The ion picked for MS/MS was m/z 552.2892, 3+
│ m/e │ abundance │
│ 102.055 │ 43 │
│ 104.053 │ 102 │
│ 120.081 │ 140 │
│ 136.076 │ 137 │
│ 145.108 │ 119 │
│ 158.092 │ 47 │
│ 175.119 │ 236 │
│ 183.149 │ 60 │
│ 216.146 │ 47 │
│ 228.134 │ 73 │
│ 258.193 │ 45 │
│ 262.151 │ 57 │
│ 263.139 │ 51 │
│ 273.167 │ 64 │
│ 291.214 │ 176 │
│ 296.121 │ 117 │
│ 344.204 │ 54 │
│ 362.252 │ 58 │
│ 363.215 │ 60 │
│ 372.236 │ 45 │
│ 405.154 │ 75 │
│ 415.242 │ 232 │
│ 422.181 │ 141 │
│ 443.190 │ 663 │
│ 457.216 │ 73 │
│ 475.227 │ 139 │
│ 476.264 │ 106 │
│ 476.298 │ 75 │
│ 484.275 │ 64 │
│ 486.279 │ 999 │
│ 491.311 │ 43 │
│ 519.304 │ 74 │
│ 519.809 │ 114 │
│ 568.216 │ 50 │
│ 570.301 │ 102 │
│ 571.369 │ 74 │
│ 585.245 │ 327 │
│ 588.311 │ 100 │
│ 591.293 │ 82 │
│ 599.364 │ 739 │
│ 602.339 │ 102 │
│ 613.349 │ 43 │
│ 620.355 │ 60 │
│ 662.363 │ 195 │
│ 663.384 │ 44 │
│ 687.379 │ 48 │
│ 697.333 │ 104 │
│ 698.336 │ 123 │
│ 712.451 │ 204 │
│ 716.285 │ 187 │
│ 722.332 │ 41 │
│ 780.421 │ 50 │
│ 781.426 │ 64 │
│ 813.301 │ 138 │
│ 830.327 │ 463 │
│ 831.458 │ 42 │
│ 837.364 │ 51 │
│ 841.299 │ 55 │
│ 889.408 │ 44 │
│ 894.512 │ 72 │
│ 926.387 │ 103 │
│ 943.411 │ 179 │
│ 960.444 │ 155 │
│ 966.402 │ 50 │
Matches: {"(+144.10)-QAAAIILNMYC(+57.02)SR": "near certain, 99%"}
Mods: an iTRAQ 4-plex tag on the N-terminus and carbamidomethylation on C11
Elemental formula: C68[13C]3H119N20[15N]O20S2
Precursor error: +0.3 ppm
Bond coverage: 12 of 12
Protein match: Stalled ribosome sensor GCN1 (Gcn1, E9PVA8)
Observed mass: 1653.846 Da
Fragment ions:
104.053,imm M
136.076,imm Y
145.108,intact tag
158.092,y1-NH3
175.119,y1
228.134,int(LN)
262.151,y2
273.167,b1
344.204,b2
405.154,y3-NH3
415.242,b3
422.181,y3
486.279,b4
568.216,y4-NH3
571.369,a5
585.245,y4
599.364,b5
712.451,b6
716.285,y5
813.301,y6-NH3
830.327,y6
926.387,y7-NH3
943.411,y7

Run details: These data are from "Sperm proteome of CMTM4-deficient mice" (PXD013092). The biological material was derived from Mus musculus. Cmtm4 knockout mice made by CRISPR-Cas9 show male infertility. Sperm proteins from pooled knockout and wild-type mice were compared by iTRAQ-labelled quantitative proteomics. Sample details: material: sperm; itraq mix: Cmtm4 knockout and wild type. Digestion was done with trypsin. MS instrument: Q Exactive.